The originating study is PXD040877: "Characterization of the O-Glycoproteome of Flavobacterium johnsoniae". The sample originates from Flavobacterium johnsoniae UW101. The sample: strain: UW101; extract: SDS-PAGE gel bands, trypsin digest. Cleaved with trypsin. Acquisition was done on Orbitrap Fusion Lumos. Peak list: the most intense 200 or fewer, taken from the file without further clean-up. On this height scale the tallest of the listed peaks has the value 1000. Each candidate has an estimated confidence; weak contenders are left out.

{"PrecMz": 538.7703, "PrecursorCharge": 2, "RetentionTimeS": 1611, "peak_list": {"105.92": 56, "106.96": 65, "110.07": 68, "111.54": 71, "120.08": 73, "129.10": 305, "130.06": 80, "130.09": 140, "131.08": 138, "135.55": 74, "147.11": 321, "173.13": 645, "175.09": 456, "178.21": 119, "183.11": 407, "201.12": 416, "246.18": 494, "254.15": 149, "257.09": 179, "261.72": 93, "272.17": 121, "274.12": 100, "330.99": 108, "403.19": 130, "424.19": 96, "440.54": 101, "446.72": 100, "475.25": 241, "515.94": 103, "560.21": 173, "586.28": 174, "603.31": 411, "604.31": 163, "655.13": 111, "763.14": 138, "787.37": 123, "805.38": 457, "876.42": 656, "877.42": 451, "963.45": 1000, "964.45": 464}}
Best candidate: LSAW[Oxidation]QNDVK
Estimated confidence: 90%
Also possible: none found
Formula: C47H73N13O16
Calculated monoisotopic mass: 1075.5298 Da
Error: -3.5 ppm
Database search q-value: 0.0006
From protein: GldM (gldM, A5FIT0)
Protein positions: 204-212
Neutral mass: 1075.526 Da
Peak assignments: {"129.10": "y(1)-18", "130.09": "y(1)-17", "147.11": "y(1)", "173.13": "a(2)", "183.11": "b(2)-18", "201.12": "b(2)", "246.18": "y(2)", "254.15": "b(3)-18", "274.12": "internal-AW[Oxidation]", "403.19": "y(6)^2", "475.25": "y(4)", "560.21": "internal-W[Oxidation]QND", "586.28": "y(5)-17", "603.31": "y(5)", "604.31": "y(5) 13C", "787.37": "y(6)-18", "805.38": "y(6)", "876.42": "y(7)", "877.42": "y(7) 13C", "963.45": "y(8)", "964.45": "y(8) 13C"}